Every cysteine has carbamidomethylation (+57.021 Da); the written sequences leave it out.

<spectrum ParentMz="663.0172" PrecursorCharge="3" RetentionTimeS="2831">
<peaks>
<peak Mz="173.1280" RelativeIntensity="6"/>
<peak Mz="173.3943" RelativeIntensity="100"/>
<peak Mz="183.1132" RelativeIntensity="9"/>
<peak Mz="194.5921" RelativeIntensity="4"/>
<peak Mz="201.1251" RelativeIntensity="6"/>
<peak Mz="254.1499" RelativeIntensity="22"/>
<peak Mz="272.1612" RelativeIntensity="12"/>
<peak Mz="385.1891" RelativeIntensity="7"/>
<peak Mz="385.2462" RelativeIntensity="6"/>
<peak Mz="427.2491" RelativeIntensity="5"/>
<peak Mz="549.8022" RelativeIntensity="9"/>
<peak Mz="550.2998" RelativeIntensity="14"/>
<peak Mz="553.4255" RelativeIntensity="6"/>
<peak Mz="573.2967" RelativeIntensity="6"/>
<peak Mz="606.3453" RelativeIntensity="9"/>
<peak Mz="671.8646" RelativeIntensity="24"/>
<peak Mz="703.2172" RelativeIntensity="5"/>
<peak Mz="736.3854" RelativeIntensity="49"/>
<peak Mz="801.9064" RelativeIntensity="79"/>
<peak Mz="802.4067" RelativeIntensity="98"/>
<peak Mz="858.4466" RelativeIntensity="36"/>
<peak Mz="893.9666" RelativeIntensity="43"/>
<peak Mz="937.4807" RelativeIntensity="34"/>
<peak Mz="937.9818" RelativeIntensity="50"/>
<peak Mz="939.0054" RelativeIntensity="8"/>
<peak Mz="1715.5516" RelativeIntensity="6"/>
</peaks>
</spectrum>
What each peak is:
549.80 y_9^2
606.35 y_10^2
671.86 y_11^2
736.39 y_12^2
801.91 y_13^2
858.45 y_14^2
893.97 y_15^2
937.48 y_16^2
201.13 b_2
272.16 b_3
385.25 b_4
183.11 b_2-H2O
254.15 b_3-H2O
173.13 a_2
802.41 y_13^2 isotope
937.98 y_16^2 isotope
Top candidate: LSALMEMIPELLEEGRR
Reliability: high
Other candidates: none
Modified residues: none
Cleavages seen: 8 of 16
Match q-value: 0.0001
Source protein: RNA polymerase-associated protein RapA (FEAC_10560, A0A0D8FVH5)
Protein positions: 924-940
Protein's organism: Ferrimicrobium acidiphilum
Residues the ladder does not order: P9-R17

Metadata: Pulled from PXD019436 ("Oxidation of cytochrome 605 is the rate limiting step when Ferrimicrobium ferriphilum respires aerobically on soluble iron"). Origin (species): Ferrimicrobium acidiphilum DSM 19497. Conditions of this sample: run type: fraction series; strain: DSM 19497; material: cells; fraction: basic reverse phase fraction 04. Peptides were generated by digestion with trypsin. Acquisition details: instrument Orbitrap Fusion, fragmentation HCD.